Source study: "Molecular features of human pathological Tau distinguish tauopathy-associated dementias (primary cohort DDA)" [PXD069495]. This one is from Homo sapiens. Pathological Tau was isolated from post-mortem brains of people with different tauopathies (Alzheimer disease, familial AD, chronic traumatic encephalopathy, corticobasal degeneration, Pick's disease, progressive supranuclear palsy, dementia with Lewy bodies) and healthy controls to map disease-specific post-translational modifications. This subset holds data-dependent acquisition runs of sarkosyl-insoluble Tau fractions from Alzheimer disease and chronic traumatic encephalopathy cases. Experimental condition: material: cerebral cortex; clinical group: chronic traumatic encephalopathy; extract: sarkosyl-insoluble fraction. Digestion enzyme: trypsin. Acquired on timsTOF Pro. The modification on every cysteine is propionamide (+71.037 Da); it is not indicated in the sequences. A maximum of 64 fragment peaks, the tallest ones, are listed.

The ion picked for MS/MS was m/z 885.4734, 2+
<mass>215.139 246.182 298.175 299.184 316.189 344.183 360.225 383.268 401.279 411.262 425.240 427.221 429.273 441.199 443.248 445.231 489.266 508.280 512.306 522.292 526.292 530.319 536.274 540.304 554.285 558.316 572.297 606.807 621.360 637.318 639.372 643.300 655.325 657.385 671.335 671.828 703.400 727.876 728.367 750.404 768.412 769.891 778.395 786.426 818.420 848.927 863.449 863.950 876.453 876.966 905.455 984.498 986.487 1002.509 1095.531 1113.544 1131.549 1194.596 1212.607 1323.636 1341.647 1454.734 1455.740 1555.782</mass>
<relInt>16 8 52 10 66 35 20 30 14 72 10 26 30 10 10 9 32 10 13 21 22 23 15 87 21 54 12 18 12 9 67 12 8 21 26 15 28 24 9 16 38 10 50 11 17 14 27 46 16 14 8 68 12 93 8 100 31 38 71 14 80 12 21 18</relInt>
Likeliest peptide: TITLEVE[-18.0106]PSDTIENVK
ID confidence: 0.85
Lower-ranked matches: none in contention
PTMs: dehydration on E7
Elemental formula: C77H128N18O29
Precursor mass error: +12.9 ppm
Intensity explained: 76%
Precursor neutral mass: 1768.932 Da
Residues whose order the peaks leave open: T1-I2, T11-I12, V15-K16
Marked peaks: y2 (246.182) | y3 (360.225) | y4 (489.266) | y6 (703.400) | y7 (818.420) | y8 (905.455) | y9 (1002.509) | y10 (1113.544) | y11 (1212.607) | y11++ (606.807) | y12 (1341.647) | y12++ (671.335) | y13 (1454.734) | y13++ (727.876) | y14 (1555.782) | y14++ (778.395) | b2 (215.139) | b3 (316.189) | b4 (429.273) | b5 (558.316) | b6 (657.385) | b7 (768.412) | y9-H2O (984.498) | y10-H2O (1095.531) | y11-H2O (1194.596) | y12-H2O (1323.636) | y14-NH3++ (769.891) | b3-H2O (298.175) | b4-H2O (411.262) | b5-H2O (540.304) | b6-H2O (639.372) | b7-H2O (750.404) | a4 (401.279) | a5 (530.319) | precursor-H2O++ (876.453) | internal TLE (344.183) | internal TLEV (443.248) | y13 isotope (1455.740)